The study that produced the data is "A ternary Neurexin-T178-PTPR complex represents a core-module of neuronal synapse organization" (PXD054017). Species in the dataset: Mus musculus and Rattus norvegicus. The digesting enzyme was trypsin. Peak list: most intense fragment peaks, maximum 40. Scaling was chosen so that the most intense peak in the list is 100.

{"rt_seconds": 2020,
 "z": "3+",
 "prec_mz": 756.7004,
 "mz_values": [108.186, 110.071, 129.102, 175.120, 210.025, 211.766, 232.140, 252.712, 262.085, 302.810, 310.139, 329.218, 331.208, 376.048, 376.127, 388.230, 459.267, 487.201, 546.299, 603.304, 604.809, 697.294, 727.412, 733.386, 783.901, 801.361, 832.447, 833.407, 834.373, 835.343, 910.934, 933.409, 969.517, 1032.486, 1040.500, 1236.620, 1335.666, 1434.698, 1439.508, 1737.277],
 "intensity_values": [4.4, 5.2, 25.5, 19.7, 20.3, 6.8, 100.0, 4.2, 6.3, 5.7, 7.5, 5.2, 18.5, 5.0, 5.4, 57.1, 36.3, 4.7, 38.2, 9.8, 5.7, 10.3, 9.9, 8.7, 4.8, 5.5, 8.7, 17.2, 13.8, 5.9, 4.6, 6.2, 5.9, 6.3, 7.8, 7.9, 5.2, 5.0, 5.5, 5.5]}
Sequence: VKTC(+57.02)NPPDAGPVVVHC(+47.98)SAGVGR (confidence 0.85)
Mass error: +0.3 ppm; Backbone bonds with an ion: 12 of 21; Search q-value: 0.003; Observed mass: 2267.079 Da; Stretches of unproven order: V1-T3, C4-N5, P6-G10, P11-V12, V14-H15
Interpreted peaks:
ion	m/z
imm. H	110.071
y1	175.120
y2	232.140
internal TC(+57.02)	262.085
internal PPD	310.139
b3	329.218
y3	331.208
internal TC(+57.02)N	376.127
y4	388.230
y5	459.267
y6	546.299
b5	603.304
y7	697.294
y17++	833.407
y9	933.409
y10	1032.486
b10	1040.500
b12	1236.620
b13	1335.666